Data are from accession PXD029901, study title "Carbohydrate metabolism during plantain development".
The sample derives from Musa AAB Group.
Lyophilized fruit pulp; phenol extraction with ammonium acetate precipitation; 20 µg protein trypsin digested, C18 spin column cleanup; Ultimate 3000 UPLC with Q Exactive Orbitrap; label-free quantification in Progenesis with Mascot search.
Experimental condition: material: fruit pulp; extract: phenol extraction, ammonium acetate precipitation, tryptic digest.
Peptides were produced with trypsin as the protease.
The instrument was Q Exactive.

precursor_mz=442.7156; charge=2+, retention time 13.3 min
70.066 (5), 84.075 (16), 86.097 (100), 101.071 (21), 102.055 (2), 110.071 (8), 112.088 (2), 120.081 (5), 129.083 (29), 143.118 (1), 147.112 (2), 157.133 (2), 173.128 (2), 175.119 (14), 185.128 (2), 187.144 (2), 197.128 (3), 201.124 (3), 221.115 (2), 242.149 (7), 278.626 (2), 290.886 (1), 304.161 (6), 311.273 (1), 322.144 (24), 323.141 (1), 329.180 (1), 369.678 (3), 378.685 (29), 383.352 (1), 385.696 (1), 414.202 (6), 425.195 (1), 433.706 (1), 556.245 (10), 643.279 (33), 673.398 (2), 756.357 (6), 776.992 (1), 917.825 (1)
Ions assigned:
175.119 → y1
304.161 → y2
556.245 → y4
278.626 → y4++
643.279 → y5
322.144 → y5++
756.357 → y6
378.685 → y6++
414.202 → y7++
242.149 → b3
329.180 → b4
369.678 → y6-H2O++
101.071 → a2
433.706 → prec-H2O++
157.133 → internal AL-CO
173.128 → internal LS-CO
185.128 → internal AL
201.124 → internal LS
86.097 → Imm-L/I
102.055 → Imm-E
110.071 → Imm-H
112.088 → Imm-R-NH3
Shortlist: {"GALSDHER": "firm, 99%"}
Elemental formula: C35H57N13O14 | Error: +2.1 ppm | Share of listed intensity explained: 79% | Backbone bonds with an ion: 6 of 7 | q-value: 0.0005 | Measured neutral mass: 883.417 Da | Order not shown by the fragments: D5-H6